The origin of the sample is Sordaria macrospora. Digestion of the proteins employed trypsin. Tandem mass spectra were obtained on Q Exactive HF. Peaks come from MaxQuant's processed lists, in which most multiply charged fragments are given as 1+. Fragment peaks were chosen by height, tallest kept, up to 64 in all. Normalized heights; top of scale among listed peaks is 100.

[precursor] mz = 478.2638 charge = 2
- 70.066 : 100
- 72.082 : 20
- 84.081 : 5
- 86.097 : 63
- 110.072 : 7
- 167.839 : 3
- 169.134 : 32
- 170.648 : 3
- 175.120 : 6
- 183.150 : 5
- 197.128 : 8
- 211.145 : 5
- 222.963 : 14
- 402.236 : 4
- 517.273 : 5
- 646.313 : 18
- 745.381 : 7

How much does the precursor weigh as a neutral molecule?
Take the m/z, subtract 1.00728, multiply what remains by 2, and you get 954.513 Da.

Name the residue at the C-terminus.
Arginine, symbol R.

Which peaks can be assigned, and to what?
Imm-P 70.066 | Imm-V 72.082 | Imm-L/I 86.097 | PV-CO internal 169.134 | y1 175.120 | a2 183.150 | PV internal 197.128 | b2 211.145 | y4 517.273 | y5 646.313 | y6 745.381

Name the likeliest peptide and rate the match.
1. LPVEDLNR 90%

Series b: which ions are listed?
b2.

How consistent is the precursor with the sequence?
Calculation gives m/z 478.2640, hence an error of -0.4 ppm.